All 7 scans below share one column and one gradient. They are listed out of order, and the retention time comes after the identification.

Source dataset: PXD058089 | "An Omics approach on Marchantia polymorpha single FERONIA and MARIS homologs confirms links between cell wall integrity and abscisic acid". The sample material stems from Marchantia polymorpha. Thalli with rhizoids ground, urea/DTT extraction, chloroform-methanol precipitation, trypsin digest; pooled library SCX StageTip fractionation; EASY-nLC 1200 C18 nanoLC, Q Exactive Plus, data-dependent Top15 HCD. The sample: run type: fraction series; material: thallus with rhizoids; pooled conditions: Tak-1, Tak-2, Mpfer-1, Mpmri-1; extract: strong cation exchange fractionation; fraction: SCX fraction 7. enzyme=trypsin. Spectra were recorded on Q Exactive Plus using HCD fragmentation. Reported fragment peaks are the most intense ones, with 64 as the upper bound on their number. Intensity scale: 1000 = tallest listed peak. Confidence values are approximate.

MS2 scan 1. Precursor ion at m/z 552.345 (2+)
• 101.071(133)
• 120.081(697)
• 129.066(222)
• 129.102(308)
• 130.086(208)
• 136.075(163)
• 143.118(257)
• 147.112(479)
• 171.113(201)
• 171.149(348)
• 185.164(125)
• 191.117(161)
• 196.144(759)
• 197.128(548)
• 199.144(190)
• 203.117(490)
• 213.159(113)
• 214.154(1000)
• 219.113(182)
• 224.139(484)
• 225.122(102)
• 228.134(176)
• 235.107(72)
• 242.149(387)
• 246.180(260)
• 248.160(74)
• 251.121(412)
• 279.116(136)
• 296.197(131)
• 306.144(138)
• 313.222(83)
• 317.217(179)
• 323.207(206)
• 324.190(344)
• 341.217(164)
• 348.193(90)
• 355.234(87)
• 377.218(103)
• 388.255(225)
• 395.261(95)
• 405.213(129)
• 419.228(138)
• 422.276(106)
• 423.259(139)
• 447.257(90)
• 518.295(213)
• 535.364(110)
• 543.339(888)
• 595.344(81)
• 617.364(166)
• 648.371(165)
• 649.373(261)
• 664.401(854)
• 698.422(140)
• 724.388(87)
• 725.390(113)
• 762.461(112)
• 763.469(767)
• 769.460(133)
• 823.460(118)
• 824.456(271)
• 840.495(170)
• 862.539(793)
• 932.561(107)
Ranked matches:
1. QIVVIYAAVK 0.99
Ions assigned: a1 101.071; y1-H2O 129.102; y1-NH3 130.086; imm(Y) 136.075; int. AV-CO 143.118; y1 147.112; int. AV 171.113; int. VV-CO 171.149; int. IV-CO 185.164; int. VV 199.144; int. IV 213.159; a2 214.154; b2-H2O 224.139; b2-NH3 225.122; int. YA 235.107; b2 242.149; y2 246.180; int. YAA 306.144; a3 313.222; y3 317.217; b3-H2O 323.207; b3-NH3 324.190; b3 341.217; int. IYA 348.193; y4 388.255; int. YAAV 405.213; int. IYAA 419.228; b4-H2O 422.276; b4-NH3 423.259; int. VIYA 447.257; b5-H2O 535.364; precursor-H2O²⁺ 543.339; y6 664.401; b6-H2O 698.422; y7 763.469; b7-H2O 769.460; b8-H2O 840.495; y8 862.539
Recorded at 74.1 min

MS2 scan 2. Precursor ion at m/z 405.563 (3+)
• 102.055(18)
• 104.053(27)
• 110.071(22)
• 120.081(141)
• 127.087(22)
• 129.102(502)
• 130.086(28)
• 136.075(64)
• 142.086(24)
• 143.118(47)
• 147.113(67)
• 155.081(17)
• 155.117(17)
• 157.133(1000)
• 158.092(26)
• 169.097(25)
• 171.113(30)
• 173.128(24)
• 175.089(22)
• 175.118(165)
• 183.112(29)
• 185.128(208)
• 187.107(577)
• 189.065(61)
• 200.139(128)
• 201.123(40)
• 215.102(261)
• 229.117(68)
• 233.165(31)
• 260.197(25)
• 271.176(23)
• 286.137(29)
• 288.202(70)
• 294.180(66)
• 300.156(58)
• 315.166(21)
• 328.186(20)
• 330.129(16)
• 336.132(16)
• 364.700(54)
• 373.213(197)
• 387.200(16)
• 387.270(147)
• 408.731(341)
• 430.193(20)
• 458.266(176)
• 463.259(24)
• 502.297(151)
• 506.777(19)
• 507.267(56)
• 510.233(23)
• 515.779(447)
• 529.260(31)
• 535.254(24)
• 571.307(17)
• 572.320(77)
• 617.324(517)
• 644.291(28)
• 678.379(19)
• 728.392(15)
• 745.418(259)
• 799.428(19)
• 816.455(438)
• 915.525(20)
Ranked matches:
1. ALDVAKDDVIR 0.99
Ions assigned: int. VA-CO 143.118; a2 157.133; y1-NH3 158.092; int. VA 171.113; y1 175.118; b2 185.128; int. DV-CO 187.107; int. AK 200.139; int. LD-CO 201.123; int. DV 215.102; int. LD 229.117; y2-NH3 271.176; int. DVA 286.137; y2 288.202; b3 300.156; int. AKD 315.166; int. LDV 328.186; int. DDV 330.129; y6-NH3²⁺ 364.700; y6²⁺ 373.213; y3 387.270; y7²⁺ 408.731; int. AKDD 430.193; y8²⁺ 458.266; y4 502.297; y9-H2O²⁺ 506.777; y9-NH3²⁺ 507.267; y9²⁺ 515.779; y10²⁺ 572.320; y5 617.324; y6-NH3 728.392; y6 745.418; y7-NH3 799.428; y7 816.455; y8 915.525
Recorded at 48.1 min

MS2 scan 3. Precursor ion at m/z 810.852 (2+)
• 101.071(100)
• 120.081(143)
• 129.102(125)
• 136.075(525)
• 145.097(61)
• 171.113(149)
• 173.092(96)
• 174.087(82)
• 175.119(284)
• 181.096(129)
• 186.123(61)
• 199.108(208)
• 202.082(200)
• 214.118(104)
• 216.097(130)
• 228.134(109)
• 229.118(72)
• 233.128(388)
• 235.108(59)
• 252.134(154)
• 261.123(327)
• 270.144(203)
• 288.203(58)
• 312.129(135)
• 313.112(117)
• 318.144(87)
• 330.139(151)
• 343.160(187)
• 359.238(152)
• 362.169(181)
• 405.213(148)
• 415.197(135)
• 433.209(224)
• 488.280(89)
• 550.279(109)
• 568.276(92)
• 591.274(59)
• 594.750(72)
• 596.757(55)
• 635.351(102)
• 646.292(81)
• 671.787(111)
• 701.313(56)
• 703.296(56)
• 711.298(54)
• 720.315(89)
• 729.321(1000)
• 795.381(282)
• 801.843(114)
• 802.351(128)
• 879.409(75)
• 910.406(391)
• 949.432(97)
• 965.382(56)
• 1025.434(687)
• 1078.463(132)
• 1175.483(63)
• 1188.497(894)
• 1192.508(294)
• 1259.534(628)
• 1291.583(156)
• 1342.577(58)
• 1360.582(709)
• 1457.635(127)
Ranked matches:
1. YPTAYDDC[Carbamidomethyl]FEAIR 0.99
Ions assigned: imm(F) 120.081; imm(Y) 136.075; int. TA-CO 145.097; int. PT-CO 171.113; int. TA 173.092; y1 175.119; int. PT-H2O 181.096; int. PT 199.108; a2 233.128; int. AY 235.108; int. PTA-H2O 252.134; b2 261.123; int. PTA 270.144; y2 288.203; y3 359.238; b3 362.169; a4 405.213; b4-H2O 415.197; b4 433.209; y4 488.280; y9²⁺ 594.750; y5 635.351; y11-H2O²⁺ 671.787; b6 711.298; y12-H2O²⁺ 720.315; y12²⁺ 729.321; y6 795.381; precursor-H2O²⁺ 801.843; precursor-H2O²⁺ M+1 802.351; y7 910.406; y8 1025.434; y9 1188.497; y10 1259.534; y11-H2O 1342.577; y11 1360.582; y12 1457.635
Recorded at 75.2 min

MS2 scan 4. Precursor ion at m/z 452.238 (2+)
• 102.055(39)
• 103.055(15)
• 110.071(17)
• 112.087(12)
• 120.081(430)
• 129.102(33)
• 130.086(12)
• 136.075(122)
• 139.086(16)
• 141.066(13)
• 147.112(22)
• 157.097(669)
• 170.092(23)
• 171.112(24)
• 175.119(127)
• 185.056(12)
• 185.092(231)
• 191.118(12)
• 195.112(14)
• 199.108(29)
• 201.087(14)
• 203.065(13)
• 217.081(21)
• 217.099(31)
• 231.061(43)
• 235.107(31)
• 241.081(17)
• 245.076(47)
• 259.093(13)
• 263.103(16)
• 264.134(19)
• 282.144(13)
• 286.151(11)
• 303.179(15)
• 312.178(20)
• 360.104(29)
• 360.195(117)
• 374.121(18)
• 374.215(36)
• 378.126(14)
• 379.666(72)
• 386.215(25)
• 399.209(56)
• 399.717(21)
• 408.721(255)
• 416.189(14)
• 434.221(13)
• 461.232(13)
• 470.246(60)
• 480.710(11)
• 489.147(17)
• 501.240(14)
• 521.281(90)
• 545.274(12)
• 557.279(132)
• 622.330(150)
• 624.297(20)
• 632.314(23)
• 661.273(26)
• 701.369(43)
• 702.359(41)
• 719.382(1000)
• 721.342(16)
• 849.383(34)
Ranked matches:
1. SPPTFAQR 0.99
Ions assigned: imm(R-NH3) 112.087; imm(F) 120.081; a2 157.097; int. PT-CO 171.112; y1 175.119; b2 185.092; int. PP 195.112; int. PT 199.108; b3-H2O 264.134; b3 282.144; y2-NH3 286.151; y2 303.179; y6²⁺ 360.195; y3 374.215; y7-H2O²⁺ 399.717; y7²⁺ 408.721; y4 521.281; int. PTFAQ 545.274; y5 622.330; y6-H2O 701.369; y6-NH3 702.359; y6 719.382
Recorded at 28.5 min

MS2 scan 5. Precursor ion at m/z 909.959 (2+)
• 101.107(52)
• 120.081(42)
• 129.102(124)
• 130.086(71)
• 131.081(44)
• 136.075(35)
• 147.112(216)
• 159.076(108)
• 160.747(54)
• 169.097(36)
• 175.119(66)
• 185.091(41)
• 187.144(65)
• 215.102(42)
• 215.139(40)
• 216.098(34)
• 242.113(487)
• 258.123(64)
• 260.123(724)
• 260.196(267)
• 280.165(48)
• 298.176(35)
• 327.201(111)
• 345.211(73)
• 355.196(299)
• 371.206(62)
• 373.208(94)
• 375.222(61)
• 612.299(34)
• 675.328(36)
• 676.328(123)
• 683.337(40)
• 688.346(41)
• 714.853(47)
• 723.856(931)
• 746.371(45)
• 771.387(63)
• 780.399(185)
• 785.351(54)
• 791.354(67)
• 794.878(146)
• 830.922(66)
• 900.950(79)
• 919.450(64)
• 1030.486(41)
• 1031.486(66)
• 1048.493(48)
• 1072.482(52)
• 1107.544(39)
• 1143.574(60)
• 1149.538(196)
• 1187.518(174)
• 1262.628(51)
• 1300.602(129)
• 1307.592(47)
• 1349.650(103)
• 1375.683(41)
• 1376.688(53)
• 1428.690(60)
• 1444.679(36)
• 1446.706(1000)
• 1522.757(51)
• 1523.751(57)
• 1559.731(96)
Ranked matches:
1. SATLPSITEKDWDDIK 0.99
Ions assigned: imm(K) 101.107; y1-H2O 129.102; y1-NH3 130.086; a2 131.081; y1 147.112; b2 159.076; int. PS 185.091; int. TL-CO 187.144; int. TL 215.139; b3-H2O 242.113; b3 260.123; y2 260.196; int. LPS-H2O 280.165; int. LPS 298.176; a4 345.211; b4-H2O 355.196; b4 373.208; y3 375.222; y11²⁺ 675.328; y5 676.328; y12-H2O²⁺ 714.853; y12²⁺ 723.856; y13-H2O²⁺ 771.387; y13²⁺ 780.399; y6 791.354; y14²⁺ 830.922; precursor-H2O²⁺ 900.950; y7 919.450; y8-H2O 1030.486; y8 1048.493; y9 1149.538; y10 1262.628; y11 1349.650; y12-H2O 1428.690; b13 1444.679; y12 1446.706; b14 1559.731
Recorded at 78.0 min

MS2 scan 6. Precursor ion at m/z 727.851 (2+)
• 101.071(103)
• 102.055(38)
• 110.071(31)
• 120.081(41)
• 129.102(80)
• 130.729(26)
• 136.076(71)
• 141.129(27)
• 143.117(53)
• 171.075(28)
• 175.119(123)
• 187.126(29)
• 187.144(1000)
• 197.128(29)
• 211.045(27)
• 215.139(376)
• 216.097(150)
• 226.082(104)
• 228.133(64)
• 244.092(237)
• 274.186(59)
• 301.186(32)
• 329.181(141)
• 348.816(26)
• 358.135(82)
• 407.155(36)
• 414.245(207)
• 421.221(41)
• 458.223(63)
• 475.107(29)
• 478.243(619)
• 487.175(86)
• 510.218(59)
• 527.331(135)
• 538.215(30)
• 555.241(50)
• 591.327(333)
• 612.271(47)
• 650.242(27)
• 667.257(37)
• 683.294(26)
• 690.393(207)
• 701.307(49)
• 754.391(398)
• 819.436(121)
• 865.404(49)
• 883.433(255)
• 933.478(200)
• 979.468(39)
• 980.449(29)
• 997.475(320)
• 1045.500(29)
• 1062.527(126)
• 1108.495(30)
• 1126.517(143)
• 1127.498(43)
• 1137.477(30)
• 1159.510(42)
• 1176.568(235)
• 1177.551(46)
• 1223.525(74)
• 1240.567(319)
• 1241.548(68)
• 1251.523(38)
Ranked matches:
1. TLNENEYIGM[Oxidation]VR 0.99
Ions assigned: imm(E) 102.055; imm(Y) 136.076; y1 175.119; a2 187.144; b2-H2O 197.128; b2 215.139; int. NE-CO 216.097; int. NE-H2O 226.082; int. LN 228.133; int. NE 244.092; y2 274.186; a3 301.186; b3 329.181; int. NEN 358.135; int. NEY 407.155; y4-CH4SO 414.245; y3 421.221; b4 458.223; y4 478.243; int. NENE 487.175; y5-CH4SO 527.331; b5-NH3 555.241; y5 591.327; y10-NH3²⁺ 612.271; b6-H2O 683.294; y6-CH4SO 690.393; b6 701.307; y6 754.391; y7-CH4SO 819.436; y7 883.433; y8-CH4SO 933.478; y8-H2O 979.468; y8-NH3 980.449; y8 997.475; y9-CH4SO 1062.527; y9 1126.517; y10-CH4SO 1176.568; y10-NH3 1223.525; y10 1240.567
Recorded at 59.6 min

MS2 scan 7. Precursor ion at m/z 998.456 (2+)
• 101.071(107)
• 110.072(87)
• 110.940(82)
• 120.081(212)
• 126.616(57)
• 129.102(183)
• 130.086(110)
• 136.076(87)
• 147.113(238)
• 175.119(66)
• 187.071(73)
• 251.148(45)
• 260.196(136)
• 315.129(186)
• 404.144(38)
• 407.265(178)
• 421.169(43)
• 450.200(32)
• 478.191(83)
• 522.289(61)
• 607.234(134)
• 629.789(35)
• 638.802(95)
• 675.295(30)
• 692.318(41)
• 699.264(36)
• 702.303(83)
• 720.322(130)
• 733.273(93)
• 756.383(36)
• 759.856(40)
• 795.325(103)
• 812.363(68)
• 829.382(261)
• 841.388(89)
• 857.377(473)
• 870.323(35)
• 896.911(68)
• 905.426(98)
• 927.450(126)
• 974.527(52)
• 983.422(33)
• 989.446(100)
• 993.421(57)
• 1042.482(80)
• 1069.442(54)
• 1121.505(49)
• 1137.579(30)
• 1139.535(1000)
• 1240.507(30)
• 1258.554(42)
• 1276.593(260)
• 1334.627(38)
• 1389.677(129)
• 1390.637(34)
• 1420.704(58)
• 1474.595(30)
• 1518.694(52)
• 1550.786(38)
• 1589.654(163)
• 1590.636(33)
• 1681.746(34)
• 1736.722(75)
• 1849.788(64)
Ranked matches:
1. GEQYELHPDGNSFDFLK 0.99
Ions assigned: imm(Q) 101.071; imm(H) 110.072; imm(F) 120.081; y1-H2O 129.102; y1-NH3 130.086; imm(Y) 136.076; y1 147.113; b2 187.071; int. LH 251.148; y2 260.196; b3 315.129; y3 407.265; int. EQY 421.169; a4 450.200; b4 478.191; y4 522.289; b5 607.234; y11-H2O²⁺ 629.789; y11²⁺ 638.802; b6-H2O 702.303; b6 720.322; y6 756.383; y13²⁺ 759.856; b14²⁺ 795.325; a7 829.382; y14²⁺ 841.388; b7 857.377; y15-NH3²⁺ 896.911; y15²⁺ 905.426; y8 927.450; precursor-H2O²⁺ 989.446; y9 1042.482; b9 1069.442; y10-H2O 1121.505; y10 1139.535; b11 1240.507; y11 1276.593; y12 1389.677; b13 1474.595; y13 1518.694; b14 1589.654; b15 1736.722; b16 1849.788
Recorded at 80.3 min